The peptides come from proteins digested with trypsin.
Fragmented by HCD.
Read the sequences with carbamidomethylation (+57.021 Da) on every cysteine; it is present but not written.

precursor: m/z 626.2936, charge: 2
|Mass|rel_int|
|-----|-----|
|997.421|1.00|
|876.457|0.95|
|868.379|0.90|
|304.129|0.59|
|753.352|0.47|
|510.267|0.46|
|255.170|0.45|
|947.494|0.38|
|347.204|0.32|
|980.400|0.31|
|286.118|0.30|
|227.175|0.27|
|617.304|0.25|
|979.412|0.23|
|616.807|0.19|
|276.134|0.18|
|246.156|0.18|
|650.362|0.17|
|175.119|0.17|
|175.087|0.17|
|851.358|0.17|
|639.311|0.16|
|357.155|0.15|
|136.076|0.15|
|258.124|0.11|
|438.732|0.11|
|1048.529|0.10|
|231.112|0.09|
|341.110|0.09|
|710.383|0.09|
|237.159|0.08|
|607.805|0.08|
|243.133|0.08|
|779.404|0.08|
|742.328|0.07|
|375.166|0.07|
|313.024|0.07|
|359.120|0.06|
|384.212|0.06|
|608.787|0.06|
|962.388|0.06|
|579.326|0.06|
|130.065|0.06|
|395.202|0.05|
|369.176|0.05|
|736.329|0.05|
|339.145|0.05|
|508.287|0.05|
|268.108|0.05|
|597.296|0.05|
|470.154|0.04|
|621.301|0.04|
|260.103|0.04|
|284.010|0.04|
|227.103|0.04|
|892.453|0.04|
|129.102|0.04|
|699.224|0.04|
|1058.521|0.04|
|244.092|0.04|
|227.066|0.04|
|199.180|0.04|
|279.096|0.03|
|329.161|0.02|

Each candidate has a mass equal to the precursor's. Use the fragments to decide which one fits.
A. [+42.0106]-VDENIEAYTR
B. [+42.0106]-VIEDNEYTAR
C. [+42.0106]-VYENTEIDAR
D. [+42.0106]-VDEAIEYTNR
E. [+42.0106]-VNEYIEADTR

The answer is B. Matched b and y fragment ions: 4 for A, 11 for B, 2 for C, 1 for D and 1 for E.

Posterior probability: 99%
Interpreted peaks: 136.076 immonium Y; 175.119 y1; 227.175 a2; 237.159 b2-18; 243.133 int(IE); 244.092 int(NE); 246.156 y2; 255.170 b2; 341.110 int(EDN-18); 347.204 y3; 359.120 int(EDN); 384.212 b3; 510.267 y4; 621.301 y5-18; 639.311 y5; 736.329 y6-17; 742.328 b6; 753.352 y6; 851.358 y7-17; 868.379 y7; 979.412 y8-18; 980.400 y8-17; 997.421 y8